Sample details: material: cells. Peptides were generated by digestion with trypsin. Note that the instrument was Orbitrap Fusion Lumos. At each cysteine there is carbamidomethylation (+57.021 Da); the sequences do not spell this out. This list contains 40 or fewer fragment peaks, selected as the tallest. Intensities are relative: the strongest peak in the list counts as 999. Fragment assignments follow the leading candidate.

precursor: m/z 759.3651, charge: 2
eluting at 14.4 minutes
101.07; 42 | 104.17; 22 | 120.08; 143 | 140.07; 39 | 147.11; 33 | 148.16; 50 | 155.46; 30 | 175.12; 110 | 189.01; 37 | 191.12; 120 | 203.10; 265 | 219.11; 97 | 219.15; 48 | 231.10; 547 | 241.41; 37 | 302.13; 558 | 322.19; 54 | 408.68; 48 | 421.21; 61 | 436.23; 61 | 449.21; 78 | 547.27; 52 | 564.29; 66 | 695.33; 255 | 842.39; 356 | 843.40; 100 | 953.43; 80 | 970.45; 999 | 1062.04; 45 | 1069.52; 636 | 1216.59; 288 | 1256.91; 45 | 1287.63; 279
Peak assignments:
y1 +R	175.12
y2 +F	322.19
y3 +N	436.23
y4 +Q	564.29
y5 +M	695.33
y6 +F	842.39
y7 +Q	970.45
y8 +V	1069.52
y9 +F	1216.59
y10 +A	1287.63
b2 +TE	231.10
b3 +A	302.13
b4 +F	449.21
y4-NH3	547.27
y7-NH3	953.43
a2	203.10
a4	421.21
internal-AF-CO	191.12
internal-AF	219.11
imm Q	101.07
imm F	120.08
Likeliest peptide: TEAFVQFMQNFR
Confidence: 99%
Modifications: none
Molecular formula: C69H100N18O19S
Bond coverage: 10 of 11
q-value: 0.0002